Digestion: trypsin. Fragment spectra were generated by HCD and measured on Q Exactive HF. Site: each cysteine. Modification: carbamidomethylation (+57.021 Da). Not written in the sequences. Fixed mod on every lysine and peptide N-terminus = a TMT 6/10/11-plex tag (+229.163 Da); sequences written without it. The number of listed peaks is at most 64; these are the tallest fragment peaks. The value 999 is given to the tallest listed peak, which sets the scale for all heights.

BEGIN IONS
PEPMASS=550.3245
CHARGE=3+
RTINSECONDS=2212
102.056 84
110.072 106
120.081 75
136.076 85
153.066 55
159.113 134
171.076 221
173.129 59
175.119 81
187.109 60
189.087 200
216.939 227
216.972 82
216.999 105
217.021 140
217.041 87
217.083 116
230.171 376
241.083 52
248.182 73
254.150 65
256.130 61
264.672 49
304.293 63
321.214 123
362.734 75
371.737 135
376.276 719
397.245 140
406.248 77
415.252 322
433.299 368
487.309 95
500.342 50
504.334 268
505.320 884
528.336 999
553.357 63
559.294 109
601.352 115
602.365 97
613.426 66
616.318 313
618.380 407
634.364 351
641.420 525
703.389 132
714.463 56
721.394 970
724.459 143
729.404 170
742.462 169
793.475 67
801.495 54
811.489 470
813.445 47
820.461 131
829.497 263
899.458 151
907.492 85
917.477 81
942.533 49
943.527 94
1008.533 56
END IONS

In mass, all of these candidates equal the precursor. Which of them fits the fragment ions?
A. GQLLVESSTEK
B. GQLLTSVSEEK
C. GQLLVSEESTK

(B)
A count of matched b and y ions gives 6 for A, 12 for B and 5 for C.

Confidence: 0.99
Interpreted peaks:
- 376.276: y1
- 505.320: y2
- 634.364: y3
- 721.394: y4
- 820.461: y5
- 907.492: y6
- 1008.533: y7
- 415.252: b2
- 528.336: b3
- 641.420: b4
- 742.462: b5
- 829.497: b6
- 487.309: y2-H2O
- 703.389: y4-H2O
- 397.245: b2-H2O
- 724.459: b5-H2O
- 811.489: b6-H2O
- 500.342: a3
- 613.426: a4
- 159.113: internal SV-CO
- 171.076: internal TS-H2O
- 187.109: internal SV
- 189.087: internal TS
- 217.083: internal SE
- 102.056: immonium E
- 230.171: tag ion